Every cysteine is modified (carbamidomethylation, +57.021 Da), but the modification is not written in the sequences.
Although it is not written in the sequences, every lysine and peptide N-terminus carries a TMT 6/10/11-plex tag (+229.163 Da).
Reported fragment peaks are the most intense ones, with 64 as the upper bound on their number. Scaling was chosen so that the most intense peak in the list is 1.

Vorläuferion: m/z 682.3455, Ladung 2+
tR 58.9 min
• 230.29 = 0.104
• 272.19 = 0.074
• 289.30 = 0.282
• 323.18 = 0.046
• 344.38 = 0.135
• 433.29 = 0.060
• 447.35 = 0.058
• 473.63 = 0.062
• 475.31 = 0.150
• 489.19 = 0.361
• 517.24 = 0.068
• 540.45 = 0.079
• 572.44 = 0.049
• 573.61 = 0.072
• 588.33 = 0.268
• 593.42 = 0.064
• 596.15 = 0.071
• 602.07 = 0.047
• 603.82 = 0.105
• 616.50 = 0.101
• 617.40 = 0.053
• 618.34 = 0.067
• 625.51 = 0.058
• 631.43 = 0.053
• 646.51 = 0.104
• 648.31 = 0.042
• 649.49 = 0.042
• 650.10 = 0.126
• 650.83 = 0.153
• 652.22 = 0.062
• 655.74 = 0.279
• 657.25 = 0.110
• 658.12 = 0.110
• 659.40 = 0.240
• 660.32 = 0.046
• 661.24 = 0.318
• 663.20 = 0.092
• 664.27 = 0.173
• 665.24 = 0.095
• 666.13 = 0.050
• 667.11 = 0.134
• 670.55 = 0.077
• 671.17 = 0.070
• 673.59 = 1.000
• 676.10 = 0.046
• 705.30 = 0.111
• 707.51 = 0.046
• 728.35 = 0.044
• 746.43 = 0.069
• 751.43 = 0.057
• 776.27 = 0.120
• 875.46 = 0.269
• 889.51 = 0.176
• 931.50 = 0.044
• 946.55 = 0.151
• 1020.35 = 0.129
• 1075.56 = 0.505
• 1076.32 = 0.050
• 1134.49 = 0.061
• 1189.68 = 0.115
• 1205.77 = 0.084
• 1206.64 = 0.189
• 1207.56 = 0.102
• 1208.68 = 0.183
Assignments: 289.30 = y2, 489.19 = y4, 618.34 = y5, 705.30 = y6, 776.27 = y7, 889.51 = y8, 475.31 = b2, 588.33 = b3, 659.40 = b4, 746.43 = b5, 875.46 = b6, 946.55 = b7, 1075.56 = b8, 1189.68 = b9, 272.19 = y2-NH3, 728.35 = b5-H2O, 447.35 = a2, 631.43 = a4, 344.38 = b1 or y6-H2O++, 673.59 = prec-H2O++, 660.32 = b4 iso1
Sequences that fit:
- NMLASEAENR (99%)
Calculated monoisotopic mass: 1362.6765 Da
Error: -0.0 ppm
Matched intensity: 51%
Bonds covered: 8 of 9
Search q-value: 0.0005
Species: Paratrimastix pyriformis
Neutral mass: 1362.676 Da
Residues the ladder does not order: N1-M2

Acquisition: The sample was taken from Paratrimastix pyriformis. Sample conditions: material: cells; tmt channels: differential centrifugation subcellular fractions (LOPIT). Enzyme used for proteolysis: trypsin. The measurements used Orbitrap Fusion as the mass spectrometer and CID for fragmentation. Fragment m/z values are accurate only to about 0.5.